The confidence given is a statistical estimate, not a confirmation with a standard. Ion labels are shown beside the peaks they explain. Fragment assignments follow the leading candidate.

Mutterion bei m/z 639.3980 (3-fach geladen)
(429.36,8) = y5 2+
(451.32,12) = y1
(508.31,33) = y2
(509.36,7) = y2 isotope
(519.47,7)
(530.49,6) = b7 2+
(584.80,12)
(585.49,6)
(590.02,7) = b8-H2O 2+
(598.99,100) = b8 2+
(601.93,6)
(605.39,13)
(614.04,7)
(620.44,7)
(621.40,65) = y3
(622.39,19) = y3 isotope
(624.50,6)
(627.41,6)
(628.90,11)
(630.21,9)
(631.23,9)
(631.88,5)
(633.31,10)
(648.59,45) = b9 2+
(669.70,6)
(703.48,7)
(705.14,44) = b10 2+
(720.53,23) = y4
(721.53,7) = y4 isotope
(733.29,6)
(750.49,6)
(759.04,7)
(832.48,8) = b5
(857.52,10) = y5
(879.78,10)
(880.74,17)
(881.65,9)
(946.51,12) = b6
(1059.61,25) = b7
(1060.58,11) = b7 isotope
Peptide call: [TMTpro]-VSLVENIHVLGK[TMTpro] [99%]
Theoretical neutral mass: 1915.1752 Da
Bonds covered: 7 of 11
Protein: Breast cancer type 2 susceptibility protein (BRCA2, P51587)

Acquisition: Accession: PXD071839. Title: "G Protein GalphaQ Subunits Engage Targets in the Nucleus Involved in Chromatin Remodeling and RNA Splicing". The sample originates from Homo sapiens. Experimental condition: strain: HEK293A; material: cells; extract: streptavidin pulldown of biotinylated proteins; multiplexed conditions: Galphaq(Q209L)-TurboID, Galphaq(wild type)-TurboID, TurboID-CaaX control. enzyme=trypsin. Instrument: Orbitrap Fusion; fragmentation: CID. Expect fragment mass errors of up to 0.5 m/z.